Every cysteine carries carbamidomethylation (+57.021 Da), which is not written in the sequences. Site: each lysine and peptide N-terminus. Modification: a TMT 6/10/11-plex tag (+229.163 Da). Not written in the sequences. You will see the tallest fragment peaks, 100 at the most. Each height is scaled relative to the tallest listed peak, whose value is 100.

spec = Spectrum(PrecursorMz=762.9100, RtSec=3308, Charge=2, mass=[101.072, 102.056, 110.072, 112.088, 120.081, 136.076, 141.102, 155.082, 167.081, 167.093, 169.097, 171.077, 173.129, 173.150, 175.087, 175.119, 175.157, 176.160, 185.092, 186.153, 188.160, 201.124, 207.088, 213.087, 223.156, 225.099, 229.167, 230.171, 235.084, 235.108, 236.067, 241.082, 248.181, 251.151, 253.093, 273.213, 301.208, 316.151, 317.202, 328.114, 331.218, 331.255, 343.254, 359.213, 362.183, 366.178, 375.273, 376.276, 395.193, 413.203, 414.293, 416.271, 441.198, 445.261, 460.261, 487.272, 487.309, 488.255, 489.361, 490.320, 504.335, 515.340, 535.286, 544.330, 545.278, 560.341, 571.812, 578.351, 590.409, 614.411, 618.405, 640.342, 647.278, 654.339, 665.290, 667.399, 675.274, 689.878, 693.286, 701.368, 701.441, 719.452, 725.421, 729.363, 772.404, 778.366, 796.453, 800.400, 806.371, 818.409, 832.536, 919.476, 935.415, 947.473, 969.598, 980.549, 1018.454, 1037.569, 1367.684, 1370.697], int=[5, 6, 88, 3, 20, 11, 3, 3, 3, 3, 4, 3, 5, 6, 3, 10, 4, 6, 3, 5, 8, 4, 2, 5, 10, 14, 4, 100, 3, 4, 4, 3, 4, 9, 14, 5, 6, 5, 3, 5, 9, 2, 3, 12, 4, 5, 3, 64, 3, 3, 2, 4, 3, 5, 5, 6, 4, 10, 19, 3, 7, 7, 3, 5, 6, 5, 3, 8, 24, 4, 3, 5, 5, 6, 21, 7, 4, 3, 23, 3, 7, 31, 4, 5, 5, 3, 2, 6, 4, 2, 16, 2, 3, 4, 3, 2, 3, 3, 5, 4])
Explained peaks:
376.276  y1+
578.351  y2+
725.421  y3+
796.453  y4+
980.549  y6+
1037.569  y7+
359.213  b1+
488.255  b2+
545.278  b3+
729.363  b5+
800.400  b6+
947.473  b7+
560.341  y2-H2O+
331.218  a1+
460.261  a2+
701.368  a5+
772.404  a6+
919.476  a7+
102.056  E immonium
120.081  F immonium
230.171  intact tag
Likeliest peptide: EEGPSAFW[Oxidation]K (confidence 90%)
Elemental formula: C65[13C]8H107N13[15N]2O20
Calculated mass: 1523.8026 Da
Error: +1.9 ppm
Intensity explained: 34%
Bond coverage: 7 of 8
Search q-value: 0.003
Protein match: Electrogenic aspartate/glutamate antiporter SLC25A12, mitochondrial (Slc25a12, Q8BH59)
Protein positions: 570-578
Organism: Mus musculus
Measured neutral mass: 1523.805 Da
Order not fixed by the main ion series: P4-S5

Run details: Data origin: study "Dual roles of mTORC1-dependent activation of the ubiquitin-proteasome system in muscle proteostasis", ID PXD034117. The origin of the sample is Mus musculus. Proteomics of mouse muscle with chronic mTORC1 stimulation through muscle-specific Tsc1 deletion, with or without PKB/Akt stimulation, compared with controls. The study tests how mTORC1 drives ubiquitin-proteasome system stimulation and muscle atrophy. Conditions of this sample: material: skeletal muscle. Digestion protease: trypsin. Acquired on Q Exactive HF.